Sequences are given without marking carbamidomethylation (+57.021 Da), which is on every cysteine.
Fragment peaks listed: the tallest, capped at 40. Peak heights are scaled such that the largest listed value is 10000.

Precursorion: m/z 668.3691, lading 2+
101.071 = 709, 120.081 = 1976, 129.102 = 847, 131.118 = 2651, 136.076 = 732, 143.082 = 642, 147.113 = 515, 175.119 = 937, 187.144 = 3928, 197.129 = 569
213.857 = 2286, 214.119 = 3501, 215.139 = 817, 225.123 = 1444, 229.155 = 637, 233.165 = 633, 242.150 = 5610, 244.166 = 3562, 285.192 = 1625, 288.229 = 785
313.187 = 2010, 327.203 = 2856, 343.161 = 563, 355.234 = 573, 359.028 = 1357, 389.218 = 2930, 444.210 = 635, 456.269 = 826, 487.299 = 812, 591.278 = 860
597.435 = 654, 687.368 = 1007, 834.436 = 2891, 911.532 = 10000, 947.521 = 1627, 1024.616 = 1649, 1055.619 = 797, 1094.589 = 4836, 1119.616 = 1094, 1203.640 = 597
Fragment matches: 101.071 (Imm-Q), 120.081 (Imm-F), 129.102 (y_1-H2O), 147.113 (y_1), 225.123 (b_2-NH3), 242.150 (b_2), 244.166 (y_2), 343.161 (internal NID), 389.218 (b_3), 444.210 (internal TNID), 687.368 (y_6), 834.436 (y_7), 947.521 (y_8), 1094.589 (y_9)
Best hit: LQFIFTNIDPK
Assignment confidence: secure, 99%
Mods: none | Calculated monoisotopic mass: 1334.7234 Da | Precursor mass error: +0.2 ppm | Share of listed intensity explained: 40% | Bonds covered: 6 of 10 | Protein's organism: Homo sapiens | Neutral mass: 1334.724 Da | Order taken from the database: L1-Q2, T6-D9

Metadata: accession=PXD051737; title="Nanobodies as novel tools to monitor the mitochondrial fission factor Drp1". The sample analysed here came from Homo sapiens. Sample details: strain: HEK293; material: cell lysate pull-down (bound fraction); extract: nanotrap immunoprecipitation. Proteins were cut into peptides with trypsin. MS/MS acquired on Q Exactive HF. Where isotope peaks gave a fragment's charge, it was converted to its singly charged m/z.